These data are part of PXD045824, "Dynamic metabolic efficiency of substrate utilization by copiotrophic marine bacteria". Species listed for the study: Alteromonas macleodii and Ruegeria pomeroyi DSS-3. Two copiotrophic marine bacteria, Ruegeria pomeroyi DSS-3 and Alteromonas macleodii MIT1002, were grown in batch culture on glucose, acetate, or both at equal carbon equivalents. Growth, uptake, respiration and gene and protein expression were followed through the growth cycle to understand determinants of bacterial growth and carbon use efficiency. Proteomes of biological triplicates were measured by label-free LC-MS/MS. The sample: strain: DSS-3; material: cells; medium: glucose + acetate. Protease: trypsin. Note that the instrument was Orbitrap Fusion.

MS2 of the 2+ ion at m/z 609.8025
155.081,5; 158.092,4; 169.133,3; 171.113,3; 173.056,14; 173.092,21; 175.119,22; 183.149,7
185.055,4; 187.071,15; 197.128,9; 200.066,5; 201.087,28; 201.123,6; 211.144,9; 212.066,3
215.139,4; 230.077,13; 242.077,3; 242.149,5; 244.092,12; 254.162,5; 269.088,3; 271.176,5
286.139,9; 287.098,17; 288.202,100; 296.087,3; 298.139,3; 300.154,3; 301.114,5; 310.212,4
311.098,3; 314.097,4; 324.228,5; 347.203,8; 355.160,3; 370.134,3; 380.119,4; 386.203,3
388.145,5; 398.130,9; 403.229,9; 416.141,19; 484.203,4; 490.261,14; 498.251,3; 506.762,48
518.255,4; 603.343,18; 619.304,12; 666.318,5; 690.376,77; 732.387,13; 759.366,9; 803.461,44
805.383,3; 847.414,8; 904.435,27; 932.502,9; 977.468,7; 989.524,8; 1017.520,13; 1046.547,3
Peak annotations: y1+ +R 175.12; y2+ +L 288.20; y3+ +D 403.23; y4+ +S 490.26; y5+ +L 603.34; y6+ +S 690.38; y7+ +I 803.46; y8+ +E 932.50; y9+ +G 989.52; y10+ +G 1046.55; b2+ +DG 173.06; b3+ +G 230.08; b4+ +G 287.10; b5+ +E 416.14; y1-NH3+ 158.09; y2-NH3+ 271.18; y3-NH3+ 386.20; b3-H2O+ 212.07; b4-H2O+ 269.09; b5-H2O+ 398.13; a5+ 388.15; int. GE 187.07; int. IS 201.12; int. GGE 244.09; int. GEI 300.15; int. GGGE 301.11
Suggested sequence: DGGGEISLSDLR
Match confidence: near certain
Modified residues: none
Formula: C49H83N15O21
Theoretical neutral mass: 1217.5888 Da
Error: +1.4 ppm
Intensity explained: 58%
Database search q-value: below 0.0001
Protein: thioredoxin-dependent peroxiredoxin (SPO2228, Q5LRA1)
Species: Ruegeria pomeroyi
Neutral mass: 1217.590 Da
Residues whose order the peaks leave open: D1-G2